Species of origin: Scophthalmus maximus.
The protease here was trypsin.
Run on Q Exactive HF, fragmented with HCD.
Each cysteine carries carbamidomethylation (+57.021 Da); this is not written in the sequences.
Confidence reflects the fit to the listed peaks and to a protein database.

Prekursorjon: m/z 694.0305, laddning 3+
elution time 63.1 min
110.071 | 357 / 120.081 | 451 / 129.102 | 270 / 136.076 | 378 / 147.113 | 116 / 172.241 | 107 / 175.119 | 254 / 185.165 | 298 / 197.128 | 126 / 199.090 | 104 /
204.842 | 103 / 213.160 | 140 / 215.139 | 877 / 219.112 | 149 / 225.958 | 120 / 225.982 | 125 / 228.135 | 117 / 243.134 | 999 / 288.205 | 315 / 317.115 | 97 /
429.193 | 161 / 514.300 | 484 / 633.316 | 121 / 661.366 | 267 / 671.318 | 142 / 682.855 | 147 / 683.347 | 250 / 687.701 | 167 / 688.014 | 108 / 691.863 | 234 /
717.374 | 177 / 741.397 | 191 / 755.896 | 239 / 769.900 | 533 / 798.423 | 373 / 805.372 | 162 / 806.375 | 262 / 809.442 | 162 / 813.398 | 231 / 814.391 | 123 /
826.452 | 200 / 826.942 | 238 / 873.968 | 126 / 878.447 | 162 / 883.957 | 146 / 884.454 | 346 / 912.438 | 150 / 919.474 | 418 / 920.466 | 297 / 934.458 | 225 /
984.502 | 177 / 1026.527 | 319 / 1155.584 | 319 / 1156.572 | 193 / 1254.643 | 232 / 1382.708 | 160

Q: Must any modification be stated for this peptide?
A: No.

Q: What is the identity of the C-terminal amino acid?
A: Arginine, R.

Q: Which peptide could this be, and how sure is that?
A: LEADLGVQVEEVHFPELR, high

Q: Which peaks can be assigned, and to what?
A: {"y1": 175.12, "y2": 288.21, "y4": 514.30, "y5": 661.37, "y6": 798.42, "y8": 1026.53, "y9": 1155.58, "y10": 1254.64, "y11": 1382.71, "y11^2+": 691.86, "y12^2+": 741.40, "y13^2+": 769.90, "y14^2+": 826.45, "y15^2+": 883.96, "y16^2+": 919.47, "b2": 243.13, "b4": 429.19, "y11-H2O^2+": 682.86, "y11-NH3^2+": 683.35, "a2": 215.14, "precursor-H2O^3+": 688.01, "internal VQ": 228.14, "imm H": 110.07, "imm F": 120.08}

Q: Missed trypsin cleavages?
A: No.

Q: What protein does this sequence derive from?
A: Fatty acid amide hydrolase 2b (faah2b, A0A8D3A3L4), residues 338 to 355 (other genes whose proteins hold it: 2).